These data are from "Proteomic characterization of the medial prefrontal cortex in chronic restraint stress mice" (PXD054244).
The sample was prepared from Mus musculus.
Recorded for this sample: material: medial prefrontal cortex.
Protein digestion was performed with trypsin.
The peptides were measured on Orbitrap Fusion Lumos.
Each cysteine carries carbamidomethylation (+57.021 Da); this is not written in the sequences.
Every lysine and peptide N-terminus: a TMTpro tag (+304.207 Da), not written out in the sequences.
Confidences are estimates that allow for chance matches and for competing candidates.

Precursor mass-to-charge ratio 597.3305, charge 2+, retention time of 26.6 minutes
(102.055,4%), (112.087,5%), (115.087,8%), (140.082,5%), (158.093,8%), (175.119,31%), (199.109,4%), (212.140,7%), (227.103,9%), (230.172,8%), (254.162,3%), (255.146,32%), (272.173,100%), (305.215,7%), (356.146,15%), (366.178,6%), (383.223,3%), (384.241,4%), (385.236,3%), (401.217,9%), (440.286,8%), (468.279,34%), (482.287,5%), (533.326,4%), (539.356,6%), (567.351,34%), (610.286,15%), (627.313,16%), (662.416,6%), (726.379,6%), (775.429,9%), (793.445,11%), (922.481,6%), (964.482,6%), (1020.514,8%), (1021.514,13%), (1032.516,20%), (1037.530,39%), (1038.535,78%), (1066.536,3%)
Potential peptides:
  YVPEEPR (99%)
Elemental formula: C48[13C]7H85N11[15N]2O16
Calculated monoisotopic mass: 1192.6413 Da
Matched intensity: 62%
Backbone bonds with an ion: 5 of 6
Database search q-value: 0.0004
Neutral mass: 1192.646 Da
Matched peaks:
(102.055,4%) (E immonium), (112.087,5%) (R-NH3 immonium), (115.087,8%) (unknown), (140.082,5%) (unknown), (158.093,8%) (y1-NH3), (175.119,31%) (y1), (199.109,4%) (int. PE-CO), (212.140,7%) (unknown), (227.103,9%) (int. PE), (230.172,8%) (unknown), (254.162,3%) (y2-H2O), (255.146,32%) (y2-NH3), (272.173,100%) (y2), (305.215,7%) (cleaved tag), (356.146,15%) (int. PEE), (366.178,6%) (unknown), (383.223,3%) (unknown), (384.241,4%) (unknown), (385.236,3%) (unknown), (401.217,9%) (y3), (440.286,8%) (a1), (468.279,34%) (b1), (482.287,5%) (unknown), (533.326,4%) (unknown), (539.356,6%) (a2), (567.351,34%) (b2), (610.286,15%) (y5-NH3), (627.313,16%) (y5), (662.416,6%) (unknown), (726.379,6%) (y6), (775.429,9%) (b4-H2O), (793.445,11%) (b4), (922.481,6%) (b5), (964.482,6%) (unknown), (1020.514,8%) (unknown), (1021.514,13%) (unknown), (1032.516,20%) (unknown), (1037.530,39%) (unknown), (1038.535,78%) (unknown), (1066.536,3%) (unknown)